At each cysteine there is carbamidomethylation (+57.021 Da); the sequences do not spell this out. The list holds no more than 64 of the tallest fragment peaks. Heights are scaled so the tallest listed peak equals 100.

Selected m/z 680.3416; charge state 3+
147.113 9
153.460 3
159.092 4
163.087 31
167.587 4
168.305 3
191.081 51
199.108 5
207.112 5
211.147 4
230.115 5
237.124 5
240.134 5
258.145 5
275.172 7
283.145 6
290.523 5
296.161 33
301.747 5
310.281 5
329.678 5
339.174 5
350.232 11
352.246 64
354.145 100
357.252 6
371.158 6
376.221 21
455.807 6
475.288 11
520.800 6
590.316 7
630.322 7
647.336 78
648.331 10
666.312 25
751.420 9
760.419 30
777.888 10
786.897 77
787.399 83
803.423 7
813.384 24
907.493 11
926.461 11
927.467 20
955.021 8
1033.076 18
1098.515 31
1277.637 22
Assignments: 354.145 is b_2; 787.399 is y_15^2 isotope; 647.336 is y_6; 786.897 is y_15^2; 191.081 is b_1; 296.161 is PPT internal; 163.087 is a_1; 760.419 is y_7; 1277.637 is y_12; 376.221 is y_3; 475.288 is y_4; 907.493 is y_8; 777.888 is y_15-H2O^2; 147.113 is y_1; 275.172 is y_2; 630.322 is y_12-H2O^2; 590.316 is y_5; 371.158 is PGSE internal; 258.145 is y_2-NH3; 199.108 is PT internal; 230.115 is TQ internal; 211.147 is LP internal
Best candidate: [+43.0058]-FYLPPTPGSEFIGDVTQK
Confidence in the match: 0.99
Could also be: n/a
Modified residues: carbamylation on the N-terminus
Elemental formula: C95H139N21O29
Calculated monoisotopic mass: 2038.0048 Da
Precursor error: -0.9 ppm
Cleavages seen: 12 of 17
Organism: Homo sapiens
Neutral mass: 2038.003 Da

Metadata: The origin of the sample is Homo sapiens. The sample: strain: U2OS; treatment: untreated; time: 0 h; extract: His10-SUMO-2 conjugate purification (denaturing). Proteolysis: trypsin. Fragmentation | HCD.